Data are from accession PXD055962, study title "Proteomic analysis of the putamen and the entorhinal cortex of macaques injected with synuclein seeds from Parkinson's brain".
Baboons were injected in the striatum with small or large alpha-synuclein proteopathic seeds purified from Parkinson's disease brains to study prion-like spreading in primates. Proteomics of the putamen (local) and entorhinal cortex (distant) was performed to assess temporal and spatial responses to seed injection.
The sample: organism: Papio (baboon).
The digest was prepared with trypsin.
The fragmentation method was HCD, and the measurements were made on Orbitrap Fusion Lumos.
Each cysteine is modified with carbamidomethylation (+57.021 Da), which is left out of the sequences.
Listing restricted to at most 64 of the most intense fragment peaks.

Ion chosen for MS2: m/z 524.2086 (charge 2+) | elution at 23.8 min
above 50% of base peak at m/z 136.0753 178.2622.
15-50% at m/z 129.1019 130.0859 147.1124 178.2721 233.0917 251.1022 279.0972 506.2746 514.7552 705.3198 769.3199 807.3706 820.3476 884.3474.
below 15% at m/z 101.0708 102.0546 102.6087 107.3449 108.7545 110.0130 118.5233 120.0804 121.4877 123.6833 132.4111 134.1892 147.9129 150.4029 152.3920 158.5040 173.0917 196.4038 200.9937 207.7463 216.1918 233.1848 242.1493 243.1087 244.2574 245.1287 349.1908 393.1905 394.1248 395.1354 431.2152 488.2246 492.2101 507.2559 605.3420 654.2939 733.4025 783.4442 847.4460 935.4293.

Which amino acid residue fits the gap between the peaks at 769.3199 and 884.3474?
The interval measures 115.0275 and matches aspartate (D), residue mass 115.0269.

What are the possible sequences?
YDDM(ox)ASAMK
How sure: very high

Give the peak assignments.
136.0753 imm(Y); 884.3474 y8; 769.3199 y7; 251.1022 a2; 705.3198 y7-CH4SO; 820.3476 y8-CH4SO; 129.1019 y1-H2O; 147.1124 y1; 130.0859 y1-NH3; 279.0972 b2; 394.1248 b3; 507.2559 y5; 492.2101 prec-CH4SO 2+; 654.2939 y6; 349.1908 y3; 245.1287 y5-H2O 2+

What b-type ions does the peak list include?
b2 and b3.